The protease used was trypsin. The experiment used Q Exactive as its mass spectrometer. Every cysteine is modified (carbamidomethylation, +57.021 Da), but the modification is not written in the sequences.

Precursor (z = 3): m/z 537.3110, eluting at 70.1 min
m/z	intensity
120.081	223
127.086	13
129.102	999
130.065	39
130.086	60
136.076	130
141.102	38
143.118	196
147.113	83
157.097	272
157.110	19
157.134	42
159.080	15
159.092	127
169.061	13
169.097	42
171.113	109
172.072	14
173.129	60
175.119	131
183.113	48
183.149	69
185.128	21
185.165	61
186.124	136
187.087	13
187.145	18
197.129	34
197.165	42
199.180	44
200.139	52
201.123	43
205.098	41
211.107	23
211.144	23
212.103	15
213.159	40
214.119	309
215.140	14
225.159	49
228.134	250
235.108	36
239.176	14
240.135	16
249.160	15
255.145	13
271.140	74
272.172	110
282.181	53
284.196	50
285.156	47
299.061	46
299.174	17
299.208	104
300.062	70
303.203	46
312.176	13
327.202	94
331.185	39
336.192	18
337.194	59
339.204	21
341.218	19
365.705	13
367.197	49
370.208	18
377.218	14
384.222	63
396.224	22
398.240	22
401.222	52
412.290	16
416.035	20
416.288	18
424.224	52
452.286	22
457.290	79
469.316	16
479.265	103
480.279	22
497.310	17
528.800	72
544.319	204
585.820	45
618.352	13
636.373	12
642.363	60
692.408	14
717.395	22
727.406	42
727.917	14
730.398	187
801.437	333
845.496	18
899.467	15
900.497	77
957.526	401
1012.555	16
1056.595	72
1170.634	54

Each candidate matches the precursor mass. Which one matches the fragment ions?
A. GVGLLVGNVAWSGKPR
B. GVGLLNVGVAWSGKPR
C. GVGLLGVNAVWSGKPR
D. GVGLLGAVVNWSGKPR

B, which is GVGLLNVGVAWSGKPR. Count the b and y ions that match: 16 for A, 19 for B, 15 for C and 14 for D.

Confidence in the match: 0.99
Fragment annotation: 129.102 (a2), 143.118 (int. GL-CO), 157.097 (b2), 157.110 (y1-H2O), 159.092 (Imm-W), 171.113 (int. GL), 175.119 (y1), 186.124 (a3), 200.139 (int. LN-CO), 214.119 (b3), 228.134 (int. LN), 255.145 (y2-NH3), 271.140 (int. NVG), 272.172 (y2), 284.196 (int. GLL), 299.208 (a4), 327.202 (b4), 341.218 (int. LLN), 365.705 (y6^2), 370.208 (int. NVGV), 384.222 (int. LNVG), 398.240 (int. GLLN), 401.222 (y7^2), 457.290 (y4), 479.265 (y9^2), 528.800 (y10^2), 544.319 (y5), 585.820 (y11^2), 636.373 (b7-NH3), 642.363 (y12^2), 692.408 (b8-H2O), 730.398 (y6), 801.437 (y7), 900.497 (y8), 957.526 (y9), 1056.595 (y10), 1170.634 (y11)